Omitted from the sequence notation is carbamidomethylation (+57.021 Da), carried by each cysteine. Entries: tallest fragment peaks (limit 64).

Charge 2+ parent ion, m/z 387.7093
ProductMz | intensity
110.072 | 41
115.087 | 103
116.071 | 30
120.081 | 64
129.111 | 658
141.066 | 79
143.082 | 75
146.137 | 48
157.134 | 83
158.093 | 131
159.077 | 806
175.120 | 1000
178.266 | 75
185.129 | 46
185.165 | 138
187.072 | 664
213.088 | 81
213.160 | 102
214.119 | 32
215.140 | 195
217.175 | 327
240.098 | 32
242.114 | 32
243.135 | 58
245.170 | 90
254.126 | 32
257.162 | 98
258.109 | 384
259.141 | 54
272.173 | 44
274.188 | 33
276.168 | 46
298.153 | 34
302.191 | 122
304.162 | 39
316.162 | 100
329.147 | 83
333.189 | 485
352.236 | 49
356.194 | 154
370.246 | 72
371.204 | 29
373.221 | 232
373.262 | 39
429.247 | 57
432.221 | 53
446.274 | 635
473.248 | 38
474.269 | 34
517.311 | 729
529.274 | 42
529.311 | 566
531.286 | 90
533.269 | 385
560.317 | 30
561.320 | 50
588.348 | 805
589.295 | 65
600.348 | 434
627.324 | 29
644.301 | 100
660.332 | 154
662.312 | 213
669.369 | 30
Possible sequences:
  DAAALGTR | 0.99
Formula: C31H55N11O12 | Mass error: +1.1 ppm | Explained intensity: 54% | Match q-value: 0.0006 | From protein: Porphobilinogen deaminase (hemC, Q2K3D6) | Position in protein: 284-291 | Species: Rhizobium etli | Precursor neutral mass: 773.404 Da
Fragment matches:
y1	175.120
a2	159.077
y6	588.348
y5	517.311
b2	187.072
y4	446.274
y3	333.189
b3	258.109
y1-NH3	158.093
int AA-CO	115.087
y3-NH3	316.162
int AL-CO	157.134
b4	329.147
int AA	143.082
y4-NH3	429.247
y2-NH3	259.141
int AL	185.129
y2	276.168
int AAA	214.119
b3-H2O	240.098

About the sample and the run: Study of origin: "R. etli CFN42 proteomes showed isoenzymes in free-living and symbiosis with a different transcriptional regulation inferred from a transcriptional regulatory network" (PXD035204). The sample was taken from Rhizobium etli CFN 42. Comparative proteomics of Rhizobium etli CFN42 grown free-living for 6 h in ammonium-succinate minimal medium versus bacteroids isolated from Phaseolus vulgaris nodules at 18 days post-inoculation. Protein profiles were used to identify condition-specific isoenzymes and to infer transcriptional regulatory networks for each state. Cells lysed in urea/CHAPS, reduced, alkylated with IAA, ethanol-precipitated, lysines chemically acetylated, trypsin-digested, SDC removed; nano-LC-MS/MS on Orbitrap, MaxQuant label-free identification. Recorded for this sample: strain: CFN42; material: free-living cells; setting: free-living culture; time: 6 h growth; medium: minimal medium with ammonium chloride and succinate. Enzymatic digestion was performed using trypsin. Instrument used: LTQ. Fragmentation used: HCD.